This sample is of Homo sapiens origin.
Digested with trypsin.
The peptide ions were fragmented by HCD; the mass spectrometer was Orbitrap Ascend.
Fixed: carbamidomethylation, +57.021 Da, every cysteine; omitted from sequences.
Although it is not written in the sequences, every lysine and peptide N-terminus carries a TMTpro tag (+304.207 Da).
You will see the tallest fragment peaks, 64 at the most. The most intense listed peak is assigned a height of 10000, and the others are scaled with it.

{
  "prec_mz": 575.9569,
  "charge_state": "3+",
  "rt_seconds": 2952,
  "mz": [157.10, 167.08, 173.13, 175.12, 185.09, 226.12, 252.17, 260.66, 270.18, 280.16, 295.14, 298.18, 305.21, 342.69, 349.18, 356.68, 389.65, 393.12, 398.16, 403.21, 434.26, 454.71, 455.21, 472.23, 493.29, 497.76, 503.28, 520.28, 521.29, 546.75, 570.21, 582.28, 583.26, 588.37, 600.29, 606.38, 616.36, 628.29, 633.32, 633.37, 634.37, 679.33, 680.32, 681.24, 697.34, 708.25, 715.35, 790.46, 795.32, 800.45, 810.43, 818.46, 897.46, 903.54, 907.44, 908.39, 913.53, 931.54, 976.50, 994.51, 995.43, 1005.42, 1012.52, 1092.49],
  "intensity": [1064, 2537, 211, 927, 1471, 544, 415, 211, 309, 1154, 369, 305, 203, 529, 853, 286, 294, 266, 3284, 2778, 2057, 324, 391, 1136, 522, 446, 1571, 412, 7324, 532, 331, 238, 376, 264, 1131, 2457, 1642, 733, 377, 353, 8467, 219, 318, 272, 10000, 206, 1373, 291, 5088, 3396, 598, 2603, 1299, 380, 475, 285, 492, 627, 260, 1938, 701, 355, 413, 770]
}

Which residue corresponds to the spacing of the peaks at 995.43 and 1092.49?
The residue mass of proline (P) is 97.05, which matches the gap of 97.06.

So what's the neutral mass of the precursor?
Subtract 1.00728 from the m/z and multiply the result by 3: 1724.849 Da.

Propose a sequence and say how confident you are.
1. ESIPSLPQS(+79.97)PMR (99%)

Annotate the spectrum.
y1+	175.12
y3+	403.21
y4+	570.21
y6+	795.32
y6++	398.16
y7++	454.71
y8+	995.43
y9+	1092.49
y9++	546.75
b1+	434.26
b2+	521.29
b3+	634.37
b5+	818.46
b6+	931.54
y4-H3PO4+	472.23
y5-H3PO4+	600.29
y5-NH3+	681.24
y6-H3PO4+	697.34
y6-H3PO4++	349.18
y6-NH3++	389.65
y7-H3PO4+	810.43
y8-H3PO4+	897.46
y9-H3PO4+	994.51
y9-H3PO4++	497.76
b2-H2O+	503.28
b3-H2O+	616.36
b5-H2O+	800.45
b6-H2O+	913.53
a2+	493.29
a3+	606.38
a5+	790.46
a6+	903.54
int PS-CO	157.10
int PS-H2O	167.08
int PS	185.09
int PQ	226.12
int SIP-H2O	280.16
int SIP	298.18
int PQS(+79.97)	393.12
intact tag	305.21